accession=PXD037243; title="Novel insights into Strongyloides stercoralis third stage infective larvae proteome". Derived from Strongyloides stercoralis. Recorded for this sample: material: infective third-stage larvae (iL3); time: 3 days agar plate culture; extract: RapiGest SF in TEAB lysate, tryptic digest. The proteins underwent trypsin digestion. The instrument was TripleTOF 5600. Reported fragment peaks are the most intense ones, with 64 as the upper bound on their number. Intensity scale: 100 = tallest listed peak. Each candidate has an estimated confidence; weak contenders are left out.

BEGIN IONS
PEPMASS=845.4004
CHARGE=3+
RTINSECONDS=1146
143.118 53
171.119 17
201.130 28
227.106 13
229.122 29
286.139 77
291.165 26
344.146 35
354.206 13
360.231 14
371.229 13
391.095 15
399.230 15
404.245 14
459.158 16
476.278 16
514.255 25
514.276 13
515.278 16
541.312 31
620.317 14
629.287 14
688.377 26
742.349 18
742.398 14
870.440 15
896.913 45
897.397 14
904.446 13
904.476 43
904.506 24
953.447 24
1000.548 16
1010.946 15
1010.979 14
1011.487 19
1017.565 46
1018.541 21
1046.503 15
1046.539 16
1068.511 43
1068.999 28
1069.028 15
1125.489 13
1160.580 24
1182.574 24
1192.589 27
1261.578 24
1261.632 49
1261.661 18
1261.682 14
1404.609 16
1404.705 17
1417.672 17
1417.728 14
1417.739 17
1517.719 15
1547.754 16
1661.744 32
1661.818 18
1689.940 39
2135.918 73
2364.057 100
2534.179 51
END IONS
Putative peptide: GIDLDDLMDEGVTNSDGVFHLSGK [99%]
PTMs: none; Formula: C107H168N28O41S; Matched intensity: 50%; Cleavages seen: 15 of 23; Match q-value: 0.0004
Fragment assignments:
143.118,a2
286.139,b3
291.165,y3
344.146,int(DLD)
371.229,a4
399.230,b4
404.245,y4
514.255,b5
541.312,y5
629.287,b6
688.377,y6
742.349,b7
896.913,y17++
953.447,y18++
1010.979,y19++
1011.487,y19++ iso1
1046.539,y10
1160.580,y11
1261.632,y12
1417.728,y14
1661.744,y16
2135.918,y20
2364.057,y22
2534.179,precursor